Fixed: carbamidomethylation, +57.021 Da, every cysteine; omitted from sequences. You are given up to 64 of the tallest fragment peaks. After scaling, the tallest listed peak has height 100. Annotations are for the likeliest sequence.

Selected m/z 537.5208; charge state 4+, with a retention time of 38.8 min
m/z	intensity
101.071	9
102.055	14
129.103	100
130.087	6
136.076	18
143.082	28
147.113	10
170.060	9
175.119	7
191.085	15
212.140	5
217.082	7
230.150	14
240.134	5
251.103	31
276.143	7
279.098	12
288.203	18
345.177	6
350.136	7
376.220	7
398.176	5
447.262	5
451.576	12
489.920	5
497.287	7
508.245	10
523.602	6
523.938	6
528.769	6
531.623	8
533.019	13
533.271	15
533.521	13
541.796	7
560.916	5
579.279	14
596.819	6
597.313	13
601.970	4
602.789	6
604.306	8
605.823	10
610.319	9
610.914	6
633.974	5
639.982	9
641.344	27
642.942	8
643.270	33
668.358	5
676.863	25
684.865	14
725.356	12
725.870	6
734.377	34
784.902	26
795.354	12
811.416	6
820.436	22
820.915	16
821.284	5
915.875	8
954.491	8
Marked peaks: {"immonium Q": 101.071, "y1-18": 129.103, "y1-17": 130.087, "immonium Y": 136.076, "int AA": 143.082, "y1": 147.113, "b2-18": 212.140, "int TD": 217.082, "b2": 230.150, "int DY-28": 251.103, "int DY": 279.098, "b3": 345.177, "int DYA": 350.136, "y3": 376.220, "b7^2": 398.176, "y4": 447.262, "y12^3": 451.576, "y13^3": 489.920, "b4": 508.245, "y14^3": 523.602, "y14^3 iso1": 523.938, "parent-18^4": 533.019, "parent-17^4": 533.271, "parent-17^4 iso1": 533.521, "y9^2": 541.796, "b5": 579.279, "y10-18^2": 596.819, "y10-17^2": 597.313, "y10^2": 605.823, "y5": 610.319, "y17^3": 639.982, "y11^2": 641.344, "y12^2": 676.863, "y13-17^2": 725.870, "y13^2": 734.377, "y14^2": 784.902, "b7": 795.354, "y15-18^2": 811.416, "y8": 954.491}
Suggested sequence: TKDYATDAAQKTKDYATQK [99%]
PTMs: none; Chemical formula: C92H147N25O34; Calculated monoisotopic mass: 2146.0542 Da; Error: -0.1 ppm; Explained intensity: 69%; Backbone bonds with an ion: 14 of 18; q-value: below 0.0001

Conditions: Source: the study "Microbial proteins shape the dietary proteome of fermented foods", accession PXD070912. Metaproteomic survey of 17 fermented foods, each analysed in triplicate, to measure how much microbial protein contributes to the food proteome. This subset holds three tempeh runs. Bead-beating lysis in 5% SDS, S-Trap digestion with trypsin, 1 µg peptides on 75 cm PepMap C18 nanoLC, 140 min gradient, Orbitrap Exploris 480 DDA top-15. The sample: material: tempeh; extract: SDS lysate, S-Trap tryptic peptides. The digesting enzyme was trypsin. The fragmentation method was HCD, and the measurements were made on Orbitrap Exploris 480.